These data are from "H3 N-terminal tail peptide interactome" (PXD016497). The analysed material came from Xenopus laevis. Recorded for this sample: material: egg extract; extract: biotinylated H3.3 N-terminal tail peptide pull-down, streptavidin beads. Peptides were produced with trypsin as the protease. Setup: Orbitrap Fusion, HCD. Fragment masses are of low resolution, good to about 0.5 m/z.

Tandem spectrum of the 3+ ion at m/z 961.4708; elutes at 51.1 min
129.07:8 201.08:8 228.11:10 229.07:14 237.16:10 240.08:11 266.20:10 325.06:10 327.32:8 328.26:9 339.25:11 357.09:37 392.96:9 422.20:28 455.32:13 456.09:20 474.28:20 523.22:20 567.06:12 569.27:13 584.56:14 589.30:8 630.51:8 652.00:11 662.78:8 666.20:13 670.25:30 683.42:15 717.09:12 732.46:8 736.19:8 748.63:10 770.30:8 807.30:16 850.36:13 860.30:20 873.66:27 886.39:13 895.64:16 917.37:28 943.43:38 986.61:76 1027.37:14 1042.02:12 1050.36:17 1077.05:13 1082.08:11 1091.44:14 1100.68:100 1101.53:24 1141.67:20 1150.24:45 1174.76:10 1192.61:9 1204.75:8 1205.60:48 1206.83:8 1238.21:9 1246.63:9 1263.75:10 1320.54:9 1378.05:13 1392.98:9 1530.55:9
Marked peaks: {"474.28": "y4", "670.25": "y6", "807.30": "y7", "873.66": "y15++", "986.61": "y17++", "1100.68": "y19++", "1150.24": "y20++", "1263.75": "y22++", "229.07": "b2", "357.09": "b3", "683.42": "b6", "129.07": "y1-H2O", "1091.44": "y19-H2O++", "666.20": "b6-NH3", "201.08": "a2", "456.09": "b4 or y4-H2O"}
Candidate: VEQVQVPMPEHSELEIDDHPVAQQK
Confidence: 99%
Modified residues: none; Elemental formula: C124H196N34O43S; Calculated mass: 2881.3916 Da; Share of listed intensity explained: 41%; Backbone bonds with an ion: 9 of 24; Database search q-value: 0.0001; Protein: Uncharacterized protein LOC735156 isoform X1 (dlgap5.L, A0A8J1LF02); Protein's organism: Xenopus laevis; Order not shown by the fragments: V1-E2, V4-Q5, P7-M8, P9-E10, H11-D18, P20-V21, A22-K25